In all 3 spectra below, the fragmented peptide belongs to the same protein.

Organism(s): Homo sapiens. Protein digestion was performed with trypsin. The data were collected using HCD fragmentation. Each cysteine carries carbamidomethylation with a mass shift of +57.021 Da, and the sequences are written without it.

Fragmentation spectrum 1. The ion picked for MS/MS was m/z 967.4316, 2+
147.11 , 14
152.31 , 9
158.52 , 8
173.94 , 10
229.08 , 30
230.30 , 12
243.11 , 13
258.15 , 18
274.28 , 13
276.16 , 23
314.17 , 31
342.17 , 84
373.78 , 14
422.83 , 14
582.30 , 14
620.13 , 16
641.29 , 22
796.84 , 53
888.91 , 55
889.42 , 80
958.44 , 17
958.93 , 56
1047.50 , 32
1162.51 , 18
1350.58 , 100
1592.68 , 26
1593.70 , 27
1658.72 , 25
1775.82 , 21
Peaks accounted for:
ion	m/z
y1	147.11
b2	229.08
NQ internal	243.11
y2-H2O	258.15
y2	276.16
a3	314.17
b3	342.17
b6	641.29
y13^2	796.84
y15^2	888.91
y15^2+i	889.42
precursor-H2O^2	958.44
precursor-NH3^2	958.93
y8	1047.50
y9	1162.51
y11	1350.58
y13	1592.68
b14	1658.72
Hits:
1. (ac)-DAINQGMDEELERDEK [very high, 99%]

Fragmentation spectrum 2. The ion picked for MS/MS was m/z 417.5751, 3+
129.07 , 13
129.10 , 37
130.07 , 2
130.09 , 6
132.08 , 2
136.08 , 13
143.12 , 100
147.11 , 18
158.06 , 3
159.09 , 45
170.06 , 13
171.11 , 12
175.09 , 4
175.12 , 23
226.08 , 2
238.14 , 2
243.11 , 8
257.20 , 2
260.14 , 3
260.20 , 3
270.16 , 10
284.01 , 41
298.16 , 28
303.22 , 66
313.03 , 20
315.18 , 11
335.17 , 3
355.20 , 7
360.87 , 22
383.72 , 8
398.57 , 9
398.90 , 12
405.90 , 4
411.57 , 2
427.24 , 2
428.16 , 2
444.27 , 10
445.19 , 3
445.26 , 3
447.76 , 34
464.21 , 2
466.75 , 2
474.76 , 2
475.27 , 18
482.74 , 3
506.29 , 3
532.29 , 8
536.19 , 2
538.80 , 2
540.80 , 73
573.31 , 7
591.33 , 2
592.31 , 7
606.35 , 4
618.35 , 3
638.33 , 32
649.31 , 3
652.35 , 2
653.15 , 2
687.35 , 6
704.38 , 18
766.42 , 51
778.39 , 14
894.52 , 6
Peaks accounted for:
ion	m/z
Imm-Y	136.08
a2	143.12
Imm-W	159.09
b2	171.11
y1	175.12
y4^2	238.14
KK internal	257.20
y2	303.22
WK internal	315.18
y8^3	360.87
y6^2	383.72
y9^3	398.57
y9^3+i	398.90
precursor-H2O^3	411.57
y7^2	447.76
b8^2	474.76
y4	475.27
y8-NH3^2	532.29
b9^2	538.80
y8^2	540.80
WKKY internal	606.35
y5	638.33
y6	766.42
y7	894.52
Hits:
1. GLWKKYGDKR [very high, 99%]

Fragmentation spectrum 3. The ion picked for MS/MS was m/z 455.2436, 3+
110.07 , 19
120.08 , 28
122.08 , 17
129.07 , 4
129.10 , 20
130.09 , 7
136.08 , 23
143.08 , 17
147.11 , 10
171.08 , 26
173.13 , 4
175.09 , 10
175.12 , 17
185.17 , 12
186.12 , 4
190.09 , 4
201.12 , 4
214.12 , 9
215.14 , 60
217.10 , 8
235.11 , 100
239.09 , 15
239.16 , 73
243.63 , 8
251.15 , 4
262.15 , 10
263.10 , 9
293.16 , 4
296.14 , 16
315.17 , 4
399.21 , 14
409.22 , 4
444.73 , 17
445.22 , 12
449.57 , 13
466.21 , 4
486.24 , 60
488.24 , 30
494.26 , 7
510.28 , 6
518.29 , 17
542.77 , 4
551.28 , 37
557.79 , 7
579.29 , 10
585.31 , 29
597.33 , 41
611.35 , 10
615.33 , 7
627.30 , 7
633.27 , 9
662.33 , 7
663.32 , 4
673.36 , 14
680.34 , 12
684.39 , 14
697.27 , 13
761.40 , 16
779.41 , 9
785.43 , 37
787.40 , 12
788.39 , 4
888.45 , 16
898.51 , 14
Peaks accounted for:
ion	m/z
Imm-H	110.07
a1	143.08
b1	171.08
TV-CO internal	173.13
y1	175.12
TV internal	201.12
IT internal	215.14
y4-NH3^2	235.11
y4^2	243.63
HI internal	251.15
y5^2	293.16
GTH internal	296.14
y3	399.21
GTHI internal	409.22
precursor-NH3^3	449.57
b4	466.21
y4	486.24
y9^2	518.29
b5	579.29
y5	585.31
y11^2	597.33
b6-H2O	662.33
b6-NH3	663.32
b6	680.34
y6	684.39
b7-H2O	761.40
b7	779.41
y7	785.43
y8	898.51
Hits:
1. (ac)-QGTHITVVSHSR [very high, 99%]

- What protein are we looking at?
  Pyruvate dehydrogenase E1 component subunit beta, mitochondrial (PDHB, P11177).

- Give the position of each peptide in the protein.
  DAINQGMDEELERDEK (37-52), GLWKKYGDKR (72-81), QGTHITVVSHSR (233-244).

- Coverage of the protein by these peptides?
  The protein has 359 residues and they cover 38 of them (11%).